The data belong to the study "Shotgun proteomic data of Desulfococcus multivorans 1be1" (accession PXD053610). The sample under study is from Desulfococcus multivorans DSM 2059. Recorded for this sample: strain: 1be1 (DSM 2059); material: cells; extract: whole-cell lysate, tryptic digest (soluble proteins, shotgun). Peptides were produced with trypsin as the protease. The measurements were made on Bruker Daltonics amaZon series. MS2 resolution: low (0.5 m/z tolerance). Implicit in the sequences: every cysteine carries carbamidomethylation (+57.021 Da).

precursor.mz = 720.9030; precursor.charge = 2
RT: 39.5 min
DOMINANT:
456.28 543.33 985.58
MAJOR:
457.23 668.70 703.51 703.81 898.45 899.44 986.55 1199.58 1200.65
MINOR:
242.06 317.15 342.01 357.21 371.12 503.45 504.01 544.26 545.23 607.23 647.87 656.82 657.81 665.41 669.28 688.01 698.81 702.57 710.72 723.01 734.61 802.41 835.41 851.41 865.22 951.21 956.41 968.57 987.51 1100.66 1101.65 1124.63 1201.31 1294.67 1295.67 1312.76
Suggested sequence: IKVDSPPNSGEAVK
Assignment confidence: 99%
PTMs: none | Chemical formula: C62H105N17O22 | Explained intensity: 45% | Backbone bonds with an ion: 7 of 13 | Source protein: VWFA-related domain-containing protein (dsmv_0693, S7UUE8) | Residues: 413-426 | Observed mass: 1439.791 Da | Residues whose order the peaks leave open: I1-K2, P6-N8, S9-E11, A12-V13
Assigned peaks: y(3) +AVK 317.15 | y(9) 898.45 | y(10) +S 985.58 | y(11) +D 1100.66 | y(12) +V 1199.58 | b(2) +IK 242.06 | b(4) +VD 456.28 | b(5) +S 543.33 | b(8) +PPN 851.41 | b(11) +SGE 1124.63 | b(13) +AV 1294.67 | b(13)++ 647.87 | b(5) isotope 544.26 | y(10) isotope 986.55 | y(12) isotope 1200.65